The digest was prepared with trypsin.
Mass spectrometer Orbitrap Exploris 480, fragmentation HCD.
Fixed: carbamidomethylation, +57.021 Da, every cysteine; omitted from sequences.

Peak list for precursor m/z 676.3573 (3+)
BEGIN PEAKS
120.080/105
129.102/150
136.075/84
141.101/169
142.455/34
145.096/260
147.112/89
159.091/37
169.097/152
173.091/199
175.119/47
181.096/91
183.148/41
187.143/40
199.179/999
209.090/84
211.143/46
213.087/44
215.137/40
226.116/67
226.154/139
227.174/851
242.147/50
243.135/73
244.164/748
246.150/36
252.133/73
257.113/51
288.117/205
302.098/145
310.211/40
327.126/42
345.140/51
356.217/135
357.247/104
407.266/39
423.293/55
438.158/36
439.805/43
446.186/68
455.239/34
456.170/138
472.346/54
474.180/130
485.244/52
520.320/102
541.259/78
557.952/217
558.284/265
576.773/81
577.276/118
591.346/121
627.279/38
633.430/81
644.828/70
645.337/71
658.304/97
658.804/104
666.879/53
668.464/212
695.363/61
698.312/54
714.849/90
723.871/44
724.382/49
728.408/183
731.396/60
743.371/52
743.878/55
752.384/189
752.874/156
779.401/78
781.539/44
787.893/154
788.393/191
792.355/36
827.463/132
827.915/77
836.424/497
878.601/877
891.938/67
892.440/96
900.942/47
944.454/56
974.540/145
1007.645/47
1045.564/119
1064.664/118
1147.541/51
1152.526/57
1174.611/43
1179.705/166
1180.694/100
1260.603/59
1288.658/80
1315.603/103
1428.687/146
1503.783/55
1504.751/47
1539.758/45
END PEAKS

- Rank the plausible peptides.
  {"LLEPAGGTNEAFVHAYLPK": "99%"}

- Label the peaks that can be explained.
  y1	147.112
y2	244.164
y3	357.247
y4	520.320
y5	591.346
y6	728.408
y7	827.463
y8	974.540
y9	1045.564
y10	1174.611
y11	1288.658
y11++	644.828
y12++	695.363
y13++	723.871
y14	1503.783
y14++	752.384
y15++	787.893
y16++	836.424
y16+++	557.952
y17++	900.942
b2	227.174
b3	356.217
b17++	892.440
y1-H2O	129.102
y2-H2O	226.154
y13-H2O++	714.849
y14-H2O++	743.371
y14-NH3++	743.878
y15-NH3++	779.401
y16-NH3++	827.915
y17-H2O++	891.938
a2	199.179
int PA-CO	141.101
int PA	169.097
int LP-CO	183.148
int LP	211.143
int LE-CO	215.137
int PAG	226.116
int LE	243.135
int TNE-H2O	327.126
int TNE	345.140
int AFVH	455.239
int HAYL	485.244
imm F	120.080
imm Y	136.075
y16+++ iso1	558.284
y15++ iso1	788.393